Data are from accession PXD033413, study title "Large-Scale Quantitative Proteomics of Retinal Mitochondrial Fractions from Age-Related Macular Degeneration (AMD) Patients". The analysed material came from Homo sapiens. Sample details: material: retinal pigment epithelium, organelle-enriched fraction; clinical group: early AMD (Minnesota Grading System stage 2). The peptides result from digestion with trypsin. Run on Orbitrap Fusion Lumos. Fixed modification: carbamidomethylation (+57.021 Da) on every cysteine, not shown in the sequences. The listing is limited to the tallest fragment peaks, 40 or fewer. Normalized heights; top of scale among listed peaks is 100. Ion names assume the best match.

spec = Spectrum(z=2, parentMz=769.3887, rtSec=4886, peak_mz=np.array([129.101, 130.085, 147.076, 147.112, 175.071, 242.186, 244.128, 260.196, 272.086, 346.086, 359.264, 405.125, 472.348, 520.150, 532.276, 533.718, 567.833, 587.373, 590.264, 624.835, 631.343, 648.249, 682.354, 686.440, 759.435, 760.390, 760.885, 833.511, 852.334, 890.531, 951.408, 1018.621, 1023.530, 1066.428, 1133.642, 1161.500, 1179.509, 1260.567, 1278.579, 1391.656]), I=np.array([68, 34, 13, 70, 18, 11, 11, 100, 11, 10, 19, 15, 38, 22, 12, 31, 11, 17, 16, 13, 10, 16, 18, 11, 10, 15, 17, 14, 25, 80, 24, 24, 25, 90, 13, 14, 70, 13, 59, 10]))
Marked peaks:
260.196 → y(2)
1066.428 → b(10)
890.531 → y(8)
147.112 → y(1)
1179.509 → b(11)
129.101 → y(1)-18
1278.579 → b(12)
472.348 → y(4)
130.085 → y(1)-17
533.718 → b(10)^2+
852.334 → b(8)
1018.621 → y(9)
951.408 → b(9)
520.150 → b(5)
359.264 → y(3)
682.354 → y(12)^2+
175.071 → b(2)
760.885 → precursor-18^2+ isotope
587.373 → y(5)
590.264 → b(11)^2+
648.249 → b(6)
760.390 → precursor-18^2+
405.125 → b(4)
1161.500 → b(11)-18
833.511 → y(7)
1133.642 → y(10)
1260.567 → b(12)-18
147.076 → a(2)
686.440 → y(6)
242.186 → y(2)-18
244.128 → internal-DK
272.086 → b(3)-18
1391.656 → b(13)
346.086 → internal-DDD
Candidate: SSDDDKGFVDLVIK
Probability correct: 0.99
Modified residues: none; Formula: C67H108N16O25; Share of listed intensity explained: 93%; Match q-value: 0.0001; Source protein: NADH-cytochrome b5 reductase 3 (CYB5R3, P00387); Location: 98-111; Organism: Homo sapiens; Observed mass: 1536.763 Da; Peptide ends: one end was not made by the enzyme; Order taken from the database: none